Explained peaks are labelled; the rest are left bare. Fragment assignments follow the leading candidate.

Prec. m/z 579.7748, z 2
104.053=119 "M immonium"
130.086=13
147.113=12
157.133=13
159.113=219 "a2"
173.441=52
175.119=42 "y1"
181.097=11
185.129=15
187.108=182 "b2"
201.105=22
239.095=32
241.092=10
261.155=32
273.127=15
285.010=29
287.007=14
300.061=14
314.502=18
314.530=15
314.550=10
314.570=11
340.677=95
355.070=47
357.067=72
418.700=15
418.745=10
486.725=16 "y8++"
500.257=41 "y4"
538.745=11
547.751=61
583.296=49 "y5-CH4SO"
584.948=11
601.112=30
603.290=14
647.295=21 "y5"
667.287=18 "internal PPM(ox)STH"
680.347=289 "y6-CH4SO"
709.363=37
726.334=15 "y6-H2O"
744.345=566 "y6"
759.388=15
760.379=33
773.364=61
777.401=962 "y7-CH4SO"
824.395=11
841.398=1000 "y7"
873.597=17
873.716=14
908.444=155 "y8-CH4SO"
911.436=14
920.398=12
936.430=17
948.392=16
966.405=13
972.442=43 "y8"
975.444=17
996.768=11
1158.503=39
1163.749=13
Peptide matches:
* SVMPPM(ox)STHR [0.99]
PTMs: oxidation on M6
Backbone bonds with an ion: 6 of 9
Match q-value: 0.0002
Species: Homo sapiens
Measured neutral mass: 1157.535 Da
Residues the ladder does not order: S1-V2, S7-H9

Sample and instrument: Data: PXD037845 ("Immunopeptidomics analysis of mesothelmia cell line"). Sample organism: Homo sapiens. The spectra come from peptides that were not subjected to protease digestion. Run on Orbitrap Fusion.